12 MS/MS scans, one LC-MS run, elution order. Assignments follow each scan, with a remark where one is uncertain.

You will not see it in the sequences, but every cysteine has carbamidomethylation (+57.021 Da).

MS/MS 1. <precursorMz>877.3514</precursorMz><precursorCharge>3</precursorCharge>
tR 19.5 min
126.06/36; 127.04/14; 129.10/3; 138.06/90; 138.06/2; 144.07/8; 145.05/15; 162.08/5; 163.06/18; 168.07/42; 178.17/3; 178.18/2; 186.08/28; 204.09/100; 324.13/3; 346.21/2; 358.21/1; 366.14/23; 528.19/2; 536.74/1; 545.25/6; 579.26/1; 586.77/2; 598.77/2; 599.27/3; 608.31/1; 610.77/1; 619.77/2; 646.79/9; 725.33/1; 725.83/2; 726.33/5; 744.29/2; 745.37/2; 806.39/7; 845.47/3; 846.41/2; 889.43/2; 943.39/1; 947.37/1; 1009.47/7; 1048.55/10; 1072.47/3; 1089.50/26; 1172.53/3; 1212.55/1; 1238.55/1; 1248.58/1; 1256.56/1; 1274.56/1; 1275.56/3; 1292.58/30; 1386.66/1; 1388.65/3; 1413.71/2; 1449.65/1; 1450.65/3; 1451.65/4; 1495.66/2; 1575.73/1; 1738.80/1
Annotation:
  346.21 y4
  608.31 y6
  745.37 y7
  846.41 y8
  744.29 b6
  943.39 b9
  129.10 y1-H2O
  138.06 ox HexNAc fragment
  144.07 ox HexNAc fragment
  168.07 ox HexNAc-2H2O
  186.08 ox HexNAc-H2O
  204.09 ox HexNAc
  366.14 ox HexHexNAc
  528.19 ox Hex2HexNAc
  545.25 Y0^2
  646.79 Y1^2
  1089.50 Y0
  1292.58 Y1
  1495.66 Y2
Leading candidate: N[+1540.5285]ETHFDAGAK
Chance of being right: 0.90
Alternative assignments: none close
Stretches of unproven order: N1-E2, F5-D6, A7-A9

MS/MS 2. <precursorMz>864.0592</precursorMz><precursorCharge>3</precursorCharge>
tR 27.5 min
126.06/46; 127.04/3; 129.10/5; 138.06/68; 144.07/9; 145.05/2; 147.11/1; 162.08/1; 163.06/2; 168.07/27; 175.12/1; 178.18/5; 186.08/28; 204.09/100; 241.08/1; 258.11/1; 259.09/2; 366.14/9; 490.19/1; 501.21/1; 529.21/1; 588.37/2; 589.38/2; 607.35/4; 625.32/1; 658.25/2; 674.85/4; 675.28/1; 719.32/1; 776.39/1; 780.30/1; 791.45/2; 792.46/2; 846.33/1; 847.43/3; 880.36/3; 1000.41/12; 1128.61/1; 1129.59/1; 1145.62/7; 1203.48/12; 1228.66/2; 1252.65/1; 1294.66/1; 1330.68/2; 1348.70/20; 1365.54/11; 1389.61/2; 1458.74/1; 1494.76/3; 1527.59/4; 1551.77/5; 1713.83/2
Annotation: nothing assigned
Leading candidate: unknown

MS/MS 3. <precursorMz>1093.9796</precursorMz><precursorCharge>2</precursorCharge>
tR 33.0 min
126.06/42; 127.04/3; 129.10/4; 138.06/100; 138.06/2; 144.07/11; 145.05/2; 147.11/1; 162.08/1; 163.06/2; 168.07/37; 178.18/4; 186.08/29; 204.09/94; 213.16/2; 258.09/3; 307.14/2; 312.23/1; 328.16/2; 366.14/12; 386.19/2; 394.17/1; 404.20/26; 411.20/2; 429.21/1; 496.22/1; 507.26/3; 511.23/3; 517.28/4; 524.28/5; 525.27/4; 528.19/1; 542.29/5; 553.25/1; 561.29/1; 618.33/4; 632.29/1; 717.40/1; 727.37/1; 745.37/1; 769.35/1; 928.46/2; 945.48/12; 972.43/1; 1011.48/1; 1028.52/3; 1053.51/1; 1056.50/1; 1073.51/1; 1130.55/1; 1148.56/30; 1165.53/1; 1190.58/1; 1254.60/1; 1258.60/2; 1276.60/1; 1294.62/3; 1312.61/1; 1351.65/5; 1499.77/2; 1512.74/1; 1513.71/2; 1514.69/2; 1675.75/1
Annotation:
  147.11 y1
  307.14 y2
  404.20 y3
  517.28 y4
  618.33 y5
  717.40 y6
  328.16 b4
  429.21 b5
  542.29 b6
  129.10 y1-H2O
  386.19 y3-H2O
  411.20 b5-H2O
  524.28 b6-H2O
  525.27 b6-NH3
  138.06 ox HexNAc fragment
  144.07 ox HexNAc fragment
  168.07 ox HexNAc-2H2O
  186.08 ox HexNAc-H2O
  204.09 ox HexNAc
  366.14 ox HexHexNAc
  528.19 ox Hex2HexNAc
  945.48 Y0
  1148.56 Y1
  1294.62 Y1+Fuc
  1351.65 Y2
  1513.71 Y3
  1675.75 Y4
  258.09 internal PC
Leading candidate: GGN[+1241.4545]VTLPCK
Chance of being right: 0.90
Alternative assignments: none close
Stretches of unproven order: G1-N3

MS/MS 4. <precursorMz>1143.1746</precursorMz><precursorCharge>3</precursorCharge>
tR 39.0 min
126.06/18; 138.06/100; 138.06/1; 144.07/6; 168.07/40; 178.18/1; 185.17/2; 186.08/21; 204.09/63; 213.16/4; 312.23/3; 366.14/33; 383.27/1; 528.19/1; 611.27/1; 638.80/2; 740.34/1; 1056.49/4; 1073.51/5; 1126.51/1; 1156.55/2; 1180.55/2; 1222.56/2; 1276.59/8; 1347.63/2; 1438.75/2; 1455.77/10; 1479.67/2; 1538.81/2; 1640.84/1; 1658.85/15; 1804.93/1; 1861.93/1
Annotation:
  1073.51 y10
  213.16 b2
  312.23 b3
  383.27 b4
  1056.49 y10-NH3
  185.17 a2
  138.06 ox HexNAc fragment
  144.07 ox HexNAc fragment
  168.07 ox HexNAc-2H2O
  186.08 ox HexNAc-H2O
  204.09 ox HexNAc
  366.14 ox HexHexNAc
  528.19 ox Hex2HexNAc
  1455.77 Y0
  1658.85 Y1
  1804.93 Y1+Fuc
  1861.93 Y2
  611.27 internal PPSEEA
Leading candidate: VLVAPPSEEAN[+1971.7189]TTK
Chance of being right: 0.90
Alternative assignments: none close
Stretches of unproven order: V1-L2, P5-K14

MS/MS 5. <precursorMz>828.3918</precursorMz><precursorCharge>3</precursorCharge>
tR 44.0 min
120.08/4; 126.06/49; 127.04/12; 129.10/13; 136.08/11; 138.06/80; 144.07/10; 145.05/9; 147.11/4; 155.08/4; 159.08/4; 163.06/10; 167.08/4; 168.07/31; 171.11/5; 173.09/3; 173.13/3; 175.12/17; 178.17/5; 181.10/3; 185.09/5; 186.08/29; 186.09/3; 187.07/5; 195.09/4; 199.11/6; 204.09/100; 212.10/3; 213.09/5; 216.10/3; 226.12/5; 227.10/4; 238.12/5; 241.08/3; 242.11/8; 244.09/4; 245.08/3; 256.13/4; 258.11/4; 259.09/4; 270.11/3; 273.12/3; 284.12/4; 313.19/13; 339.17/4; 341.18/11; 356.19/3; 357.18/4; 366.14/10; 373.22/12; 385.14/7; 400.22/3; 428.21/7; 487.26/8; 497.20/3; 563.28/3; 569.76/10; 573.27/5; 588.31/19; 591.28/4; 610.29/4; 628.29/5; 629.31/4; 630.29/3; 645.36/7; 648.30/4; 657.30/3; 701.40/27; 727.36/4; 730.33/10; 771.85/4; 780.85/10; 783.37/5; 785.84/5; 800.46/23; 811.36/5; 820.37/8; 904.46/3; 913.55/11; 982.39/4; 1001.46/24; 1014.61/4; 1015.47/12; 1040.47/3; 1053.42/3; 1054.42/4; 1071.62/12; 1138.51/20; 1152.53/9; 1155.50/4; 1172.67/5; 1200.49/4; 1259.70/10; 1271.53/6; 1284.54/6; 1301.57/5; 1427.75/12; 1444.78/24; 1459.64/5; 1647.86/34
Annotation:
  175.12 y1
  373.22 y3
  487.26 y4
  588.31 y5
  701.40 y6
  800.46 y7
  913.55 y8
  1071.62 y10
  1172.67 y11
  1259.70 y12
  186.09 b2
  273.12 b3
  356.19 y3-NH3
  628.29 b7-NH3
  727.36 b8-NH3
  138.06 ox HexNAc fragment
  144.07 ox HexNAc fragment
  168.07 ox HexNAc-2H2O
  186.08 ox HexNAc-H2O
  204.09 ox HexNAc
  366.14 ox HexHexNAc
  1444.78 Y0
  1647.86 Y1
  159.08 internal TG
  171.11 internal PT-CO
  181.10 internal PT-H2O
  199.11 internal PT
  212.10 internal NP
  216.10 internal TN
Leading candidate: AN[+1038.3751]STGTLVITNPTR
Chance of being right: 0.90
Alternative assignments: none close
Stretches of unproven order: A1-N2, G5-T6, P12-T13

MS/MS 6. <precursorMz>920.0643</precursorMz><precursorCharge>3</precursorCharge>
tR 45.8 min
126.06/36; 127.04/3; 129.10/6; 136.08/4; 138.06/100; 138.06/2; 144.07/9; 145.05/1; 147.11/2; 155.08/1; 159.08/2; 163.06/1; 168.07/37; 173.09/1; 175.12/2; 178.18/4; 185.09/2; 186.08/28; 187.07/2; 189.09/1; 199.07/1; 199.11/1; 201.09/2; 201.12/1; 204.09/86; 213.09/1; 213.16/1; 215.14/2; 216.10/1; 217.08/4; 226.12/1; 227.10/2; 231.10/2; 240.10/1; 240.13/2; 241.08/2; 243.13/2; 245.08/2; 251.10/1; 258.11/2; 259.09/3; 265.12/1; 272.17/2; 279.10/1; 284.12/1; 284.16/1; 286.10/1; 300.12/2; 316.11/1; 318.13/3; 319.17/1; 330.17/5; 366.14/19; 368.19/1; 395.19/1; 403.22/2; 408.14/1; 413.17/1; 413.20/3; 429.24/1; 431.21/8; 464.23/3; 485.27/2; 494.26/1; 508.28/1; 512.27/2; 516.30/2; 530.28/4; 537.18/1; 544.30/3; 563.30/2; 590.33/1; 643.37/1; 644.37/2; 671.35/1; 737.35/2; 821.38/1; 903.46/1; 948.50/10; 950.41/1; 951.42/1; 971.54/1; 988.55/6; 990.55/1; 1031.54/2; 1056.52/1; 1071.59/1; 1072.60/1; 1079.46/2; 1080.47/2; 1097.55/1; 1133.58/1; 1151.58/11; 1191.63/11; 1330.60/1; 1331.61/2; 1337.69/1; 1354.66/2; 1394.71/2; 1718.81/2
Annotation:
  147.11 y1
  464.23 y3
  563.30 y4
  485.27 b5
  671.35 b6
  129.10 y1-H2O
  368.19 b4-H2O
  138.06 ox HexNAc fragment
  144.07 ox HexNAc fragment
  168.07 ox HexNAc-2H2O
  186.08 ox HexNAc-H2O
  204.09 ox HexNAc
  366.14 ox HexHexNAc
  948.50 Y0
  1151.58 Y1
  1354.66 Y2
  155.08 internal AT-H2O
  173.09 internal AT
  201.12 internal TV
  318.13 internal WM
Leading candidate: N[+1809.6661]ATVVWMK
Chance of being right: 0.90
Alternative assignments: none close
Stretches of unproven order: N1-V4

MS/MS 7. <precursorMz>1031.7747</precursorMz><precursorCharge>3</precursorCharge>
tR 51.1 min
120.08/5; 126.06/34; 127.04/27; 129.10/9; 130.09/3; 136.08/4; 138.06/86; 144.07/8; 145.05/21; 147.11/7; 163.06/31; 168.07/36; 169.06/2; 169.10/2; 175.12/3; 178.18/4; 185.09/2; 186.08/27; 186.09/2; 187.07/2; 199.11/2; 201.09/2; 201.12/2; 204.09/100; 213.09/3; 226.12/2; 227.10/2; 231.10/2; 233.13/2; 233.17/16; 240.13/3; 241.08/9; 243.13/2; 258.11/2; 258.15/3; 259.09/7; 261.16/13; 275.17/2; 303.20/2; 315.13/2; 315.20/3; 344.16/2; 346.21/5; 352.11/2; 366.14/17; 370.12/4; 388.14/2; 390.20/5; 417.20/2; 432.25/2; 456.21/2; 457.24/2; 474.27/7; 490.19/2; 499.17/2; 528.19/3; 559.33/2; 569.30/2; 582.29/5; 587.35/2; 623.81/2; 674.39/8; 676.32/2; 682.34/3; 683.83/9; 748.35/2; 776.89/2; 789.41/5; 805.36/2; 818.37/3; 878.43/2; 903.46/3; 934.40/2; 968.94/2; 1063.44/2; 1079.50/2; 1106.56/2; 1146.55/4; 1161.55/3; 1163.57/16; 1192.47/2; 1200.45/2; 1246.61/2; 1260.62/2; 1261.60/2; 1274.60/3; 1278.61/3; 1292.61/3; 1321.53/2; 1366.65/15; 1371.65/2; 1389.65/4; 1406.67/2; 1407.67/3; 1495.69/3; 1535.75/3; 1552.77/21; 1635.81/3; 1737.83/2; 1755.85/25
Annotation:
  147.11 y1
  275.17 y2
  346.21 y3
  474.27 y4
  587.35 y5
  674.39 y6
  789.41 y7
  903.46 y8
  1163.57 y10
  582.29 y10^2
  1292.61 y11
  261.16 b2
  390.20 b3
  1079.50 b9
  1278.61 b11
  1406.67 b12
  129.10 y1-H2O
  130.09 y1-NH3
  258.15 y2-NH3
  457.24 y4-NH3
  1146.55 y10-NH3
  1274.60 y11-H2O
  233.17 a2
  138.06 ox HexNAc fragment
  144.07 ox HexNAc fragment
  168.07 ox HexNAc-2H2O
  186.08 ox HexNAc-H2O
  204.09 ox HexNAc
  366.14 ox HexHexNAc
  528.19 ox Hex2HexNAc
  776.89 Y0^2
  878.43 Y1^2
  1552.77 Y0
  1755.85 Y1
  199.11 internal EP-CO
  201.12 internal SI
  227.10 internal EP
  243.13 internal LE
  490.19 internal PYND
  120.08 Imm-F
  136.08 Imm-Y
  1407.67 b12 M+1
Leading candidate: FLEPYN[+1540.5285]DSIQAQK
Chance of being right: 0.90
Alternative assignments: none close
Stretches of unproven order: F1-L2, P4-Y5

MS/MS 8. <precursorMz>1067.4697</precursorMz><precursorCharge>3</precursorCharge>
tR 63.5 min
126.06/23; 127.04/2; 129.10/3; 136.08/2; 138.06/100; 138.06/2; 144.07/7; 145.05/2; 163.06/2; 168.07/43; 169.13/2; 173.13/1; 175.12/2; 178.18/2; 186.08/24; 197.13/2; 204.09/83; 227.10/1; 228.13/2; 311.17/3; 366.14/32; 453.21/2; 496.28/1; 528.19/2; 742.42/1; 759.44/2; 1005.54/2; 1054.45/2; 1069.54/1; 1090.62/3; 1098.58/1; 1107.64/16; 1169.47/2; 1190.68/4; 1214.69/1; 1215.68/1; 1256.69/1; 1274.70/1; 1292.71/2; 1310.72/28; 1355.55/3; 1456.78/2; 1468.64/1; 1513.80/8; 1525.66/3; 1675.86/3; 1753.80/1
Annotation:
  496.28 y4
  759.44 b7
  129.10 y1-H2O
  742.42 b7-NH3
  138.06 ox HexNAc fragment
  144.07 ox HexNAc fragment
  168.07 ox HexNAc-2H2O
  186.08 ox HexNAc-H2O
  204.09 ox HexNAc
  366.14 ox HexHexNAc
  528.19 ox Hex2HexNAc
  1107.64 Y0
  1310.72 Y1
  1456.78 Y1+Fuc
  1513.80 Y2
  1675.86 Y3
Leading candidate: VLTLAN[+2092.7452]FTTK
Chance of being right: 0.90
Alternative assignments: none close
Stretches of unproven order: V1-N6, T8-K10

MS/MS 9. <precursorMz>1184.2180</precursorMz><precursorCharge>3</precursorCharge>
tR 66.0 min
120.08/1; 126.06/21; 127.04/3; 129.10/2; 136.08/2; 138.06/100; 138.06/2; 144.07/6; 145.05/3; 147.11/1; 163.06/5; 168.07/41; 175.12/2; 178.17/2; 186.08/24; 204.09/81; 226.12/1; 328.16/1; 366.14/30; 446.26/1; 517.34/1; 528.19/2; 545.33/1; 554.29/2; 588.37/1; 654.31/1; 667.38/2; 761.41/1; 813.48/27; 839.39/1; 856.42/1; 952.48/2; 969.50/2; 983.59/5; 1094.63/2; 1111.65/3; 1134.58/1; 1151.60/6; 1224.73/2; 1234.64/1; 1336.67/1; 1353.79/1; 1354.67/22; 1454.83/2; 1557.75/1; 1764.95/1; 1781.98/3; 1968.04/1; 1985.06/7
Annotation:
  147.11 y1
  517.34 y5
  588.37 y6
  813.48 y9
  983.59 y11
  1111.65 y12
  1224.73 y13
  1353.79 y14
  1454.83 y15
  328.16 b3
  856.42 b8
  969.50 b9
  129.10 y1-H2O
  1094.63 y12-NH3
  654.31 b6-NH3
  839.39 b8-NH3
  952.48 b9-NH3
  138.06 ox HexNAc fragment
  144.07 ox HexNAc fragment
  168.07 ox HexNAc-2H2O
  186.08 ox HexNAc-H2O
  204.09 ox HexNAc
  366.14 ox HexHexNAc
  528.19 ox Hex2HexNAc
  1781.98 Y0
  1985.06 Y1
  226.12 internal PGA
Leading candidate: NNVTEIQGIPGAASGLIK, glycosylated (about 1769 Da of glycan, composition uncertain)
Chance of being right: 0.90
Alternative assignments: none close

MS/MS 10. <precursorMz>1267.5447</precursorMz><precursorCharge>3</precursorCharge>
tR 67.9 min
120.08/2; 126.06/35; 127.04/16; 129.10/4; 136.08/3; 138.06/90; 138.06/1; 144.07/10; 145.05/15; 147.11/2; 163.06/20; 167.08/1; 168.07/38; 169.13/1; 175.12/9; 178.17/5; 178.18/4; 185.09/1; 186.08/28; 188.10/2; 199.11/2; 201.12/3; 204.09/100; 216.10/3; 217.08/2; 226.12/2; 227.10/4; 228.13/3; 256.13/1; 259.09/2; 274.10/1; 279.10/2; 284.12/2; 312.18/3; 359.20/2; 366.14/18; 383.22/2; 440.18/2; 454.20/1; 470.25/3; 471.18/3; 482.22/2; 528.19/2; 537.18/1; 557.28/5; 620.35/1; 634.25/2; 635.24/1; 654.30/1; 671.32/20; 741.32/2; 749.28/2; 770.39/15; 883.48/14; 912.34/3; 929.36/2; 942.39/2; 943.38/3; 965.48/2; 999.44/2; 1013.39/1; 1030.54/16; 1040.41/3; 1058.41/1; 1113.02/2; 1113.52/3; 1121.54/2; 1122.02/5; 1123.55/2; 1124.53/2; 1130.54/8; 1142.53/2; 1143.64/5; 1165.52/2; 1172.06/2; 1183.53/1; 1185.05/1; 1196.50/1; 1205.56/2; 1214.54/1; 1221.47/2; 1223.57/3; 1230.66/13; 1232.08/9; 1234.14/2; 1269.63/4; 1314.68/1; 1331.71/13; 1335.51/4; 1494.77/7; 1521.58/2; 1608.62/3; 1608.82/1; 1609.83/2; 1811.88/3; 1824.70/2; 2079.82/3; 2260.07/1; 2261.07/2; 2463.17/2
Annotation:
  175.12 y1
  312.18 y2
  383.22 y3
  470.25 y4
  557.28 y5
  671.32 y6
  770.39 y7
  883.48 y8
  1030.54 y9
  1143.64 y10
  1230.66 y11
  1331.71 y12
  1494.77 y13
  1608.82 y14
  965.48 y17^2
  216.10 b2
  929.36 b8
  654.30 y6-NH3
  1314.68 y12-NH3
  471.18 b5-H2O
  634.25 b6-H2O
  749.28 b7-NH3
  912.34 b8-NH3
  1013.39 b9-NH3
  188.10 a2
  138.06 ox HexNAc fragment
  144.07 ox HexNAc fragment
  168.07 ox HexNAc-2H2O
  186.08 ox HexNAc-H2O
  204.09 ox HexNAc
  366.14 ox HexHexNAc
  528.19 ox Hex2HexNAc
  1130.54 Y0^2
  1232.08 Y1^2
  2260.07 Y0
  2463.17 Y1
  201.12 internal SL
  217.08 internal TD
  274.10 internal TDG
  120.08 Imm-F
  136.08 Imm-Y
  1609.83 y14 M+1
  2261.07 Y0 M+1
Leading candidate: NTDGTYNYTSLFLVNSSAHR, glycosylated (about 1541 Da of glycan, composition uncertain)
Chance of being right: 0.90
Alternative assignments: none close

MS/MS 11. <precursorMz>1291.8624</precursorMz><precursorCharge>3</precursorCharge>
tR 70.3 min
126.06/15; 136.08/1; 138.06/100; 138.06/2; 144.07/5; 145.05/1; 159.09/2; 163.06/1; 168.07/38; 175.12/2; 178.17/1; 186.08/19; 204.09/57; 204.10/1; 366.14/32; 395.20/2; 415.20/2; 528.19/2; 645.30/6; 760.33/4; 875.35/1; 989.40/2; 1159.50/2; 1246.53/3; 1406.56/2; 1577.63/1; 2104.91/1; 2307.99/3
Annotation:
  175.12 y1
  395.20 y3
  645.30 y5
  760.33 y6
  875.35 y7
  989.40 y8
  1159.50 y10
  1246.53 y11
  1406.56 y12
  1577.63 y14
  415.20 b3
  138.06 ox HexNAc fragment
  144.07 ox HexNAc fragment
  168.07 ox HexNAc-2H2O
  186.08 ox HexNAc-H2O
  204.09 ox HexNAc
  366.14 ox HexHexNAc
  528.19 ox Hex2HexNAc
  2104.91 Y0
  2307.99 Y1
  136.08 Imm-Y
  159.09 Imm-W
Leading candidate: LDWLGNCSGLNDDSYGYR carrying about 1769 Da of N-glycan of unsettled composition
Chance of being right: 0.90
Alternative assignments: none close

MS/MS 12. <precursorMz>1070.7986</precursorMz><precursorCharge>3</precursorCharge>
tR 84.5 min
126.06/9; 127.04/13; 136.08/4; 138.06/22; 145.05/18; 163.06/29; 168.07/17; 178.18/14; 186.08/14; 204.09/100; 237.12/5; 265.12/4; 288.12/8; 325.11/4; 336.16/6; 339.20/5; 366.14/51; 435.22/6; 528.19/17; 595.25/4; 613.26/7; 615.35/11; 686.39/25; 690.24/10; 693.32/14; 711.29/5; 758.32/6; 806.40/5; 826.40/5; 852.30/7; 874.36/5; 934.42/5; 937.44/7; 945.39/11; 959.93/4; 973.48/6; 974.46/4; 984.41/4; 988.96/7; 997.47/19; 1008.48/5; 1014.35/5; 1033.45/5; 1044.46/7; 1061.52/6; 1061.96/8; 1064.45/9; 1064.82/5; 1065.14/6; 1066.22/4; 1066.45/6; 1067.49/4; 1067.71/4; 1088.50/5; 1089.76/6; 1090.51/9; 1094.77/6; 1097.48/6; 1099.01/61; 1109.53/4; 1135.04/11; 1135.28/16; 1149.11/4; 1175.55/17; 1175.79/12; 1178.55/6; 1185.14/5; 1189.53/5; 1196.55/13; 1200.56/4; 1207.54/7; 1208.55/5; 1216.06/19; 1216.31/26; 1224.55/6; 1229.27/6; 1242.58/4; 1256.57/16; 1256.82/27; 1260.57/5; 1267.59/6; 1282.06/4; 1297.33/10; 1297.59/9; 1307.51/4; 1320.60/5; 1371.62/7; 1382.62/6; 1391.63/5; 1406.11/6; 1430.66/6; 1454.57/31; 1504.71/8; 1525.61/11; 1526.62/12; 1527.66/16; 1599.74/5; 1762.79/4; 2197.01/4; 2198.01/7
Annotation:
  265.12 b2
  336.16 b3
  435.22 b4
  826.40 b7
  973.48 b8
  1088.50 b9
  1189.53 b10
  1260.57 b11
  1391.63 b12
  1504.71 b13
  1242.58 b11-H2O
  237.12 a2
  138.06 ox HexNAc fragment
  168.07 ox HexNAc-2H2O
  186.08 ox HexNAc-H2O
  204.09 ox HexNAc
  366.14 ox HexHexNAc
  528.19 ox Hex2HexNAc
  997.47 Y0^2
  1099.01 Y1^2
  1200.56 Y2^2
  2197.01 Y1
  288.12 internal DTA
  136.08 Imm-Y
  2198.01 Y1 M+1
Leading candidate: TYAVYDLFDTAMINNSR carrying about 1216 Da of N-glycan of unsettled composition
Chance of being right: 0.90
Alternative assignments: none close

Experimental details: The sample: organism: Mus musculus; material: brain; treatment: sialidase. Proteolytic enzyme: trypsin. MS2 spectra: HCD, acquired on Orbitrap Fusion Lumos.